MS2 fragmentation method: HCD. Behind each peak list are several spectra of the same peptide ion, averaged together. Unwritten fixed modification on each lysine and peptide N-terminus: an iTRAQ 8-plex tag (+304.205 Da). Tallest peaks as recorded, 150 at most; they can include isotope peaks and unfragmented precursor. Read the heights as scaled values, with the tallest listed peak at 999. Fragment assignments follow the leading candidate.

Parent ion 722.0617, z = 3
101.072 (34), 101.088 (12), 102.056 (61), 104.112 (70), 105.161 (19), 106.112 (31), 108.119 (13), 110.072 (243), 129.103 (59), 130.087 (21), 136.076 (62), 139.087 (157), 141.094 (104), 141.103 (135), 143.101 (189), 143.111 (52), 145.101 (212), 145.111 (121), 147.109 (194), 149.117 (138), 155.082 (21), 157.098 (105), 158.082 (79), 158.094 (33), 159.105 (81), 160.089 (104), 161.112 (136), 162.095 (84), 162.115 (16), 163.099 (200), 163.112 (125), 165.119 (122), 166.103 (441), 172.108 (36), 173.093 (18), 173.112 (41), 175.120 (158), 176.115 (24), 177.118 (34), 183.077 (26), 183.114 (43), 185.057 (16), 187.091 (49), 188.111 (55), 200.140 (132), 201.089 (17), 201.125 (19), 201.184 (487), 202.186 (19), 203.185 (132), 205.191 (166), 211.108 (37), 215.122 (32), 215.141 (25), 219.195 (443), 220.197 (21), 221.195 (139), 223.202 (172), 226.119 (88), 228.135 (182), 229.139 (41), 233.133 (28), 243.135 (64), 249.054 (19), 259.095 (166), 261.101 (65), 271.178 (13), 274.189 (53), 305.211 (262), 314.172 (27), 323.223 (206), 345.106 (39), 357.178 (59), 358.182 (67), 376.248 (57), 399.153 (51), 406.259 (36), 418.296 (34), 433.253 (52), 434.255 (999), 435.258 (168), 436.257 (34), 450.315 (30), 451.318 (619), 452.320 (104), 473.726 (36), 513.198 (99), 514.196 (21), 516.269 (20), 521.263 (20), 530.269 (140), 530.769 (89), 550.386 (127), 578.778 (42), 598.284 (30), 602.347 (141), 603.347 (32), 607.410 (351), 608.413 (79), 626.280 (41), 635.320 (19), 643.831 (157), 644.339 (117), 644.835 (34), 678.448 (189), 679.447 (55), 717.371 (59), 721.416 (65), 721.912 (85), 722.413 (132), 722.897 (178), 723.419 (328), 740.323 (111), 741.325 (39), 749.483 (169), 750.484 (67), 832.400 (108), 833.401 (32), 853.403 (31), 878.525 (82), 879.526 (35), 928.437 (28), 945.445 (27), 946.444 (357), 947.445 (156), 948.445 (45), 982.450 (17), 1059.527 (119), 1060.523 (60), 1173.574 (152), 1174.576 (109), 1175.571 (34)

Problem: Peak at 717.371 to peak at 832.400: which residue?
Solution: The observed gap, 115.029, agrees with the residue mass of aspartate (D), 115.027.

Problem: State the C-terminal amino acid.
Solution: That is lysine (K).

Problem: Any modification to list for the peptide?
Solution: Yes (deamidation on N4).

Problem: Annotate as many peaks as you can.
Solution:
451.318 y1 +K
550.386 y2 +V
607.410 y3 +G
678.448 y4 +A
749.483 y5 +A
878.525 y6 +E
434.255 b1 +E
602.347 b3 +PA
717.371 b4 +N(+0.98)
832.400 b5 +D
946.444 b6 +N
1059.527 b7 +I
1173.574 b8 +N
928.437 b6-H2O
406.259 a1
228.135 int AGV
314.172 int LEA
345.106 int N(+0.98)DN
357.178 int NLE
399.153 int PAN(+0.98)D
513.198 int PAN(+0.98)DN
626.280 int PAN(+0.98)DNI
102.056 imm(E)
305.211 tag ion
229.139 int AGV iso1
435.258 b1 iso1
436.257 b1 iso2
452.320 y1 iso1
514.196 int PAN(+0.98)DN iso1
603.347 b3 iso1
608.413 y3 iso1
679.447 y4 iso1
750.484 y5 iso1
833.401 b5 iso1
879.526 y6 iso1
947.445 b6 iso1
948.445 b6 iso2
1060.523 b7 iso1
1174.576 b8 iso1
1175.571 b8 iso2

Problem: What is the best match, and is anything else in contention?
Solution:
1. EPAN(+0.98)DNINLEAAGVK: near certain, 99%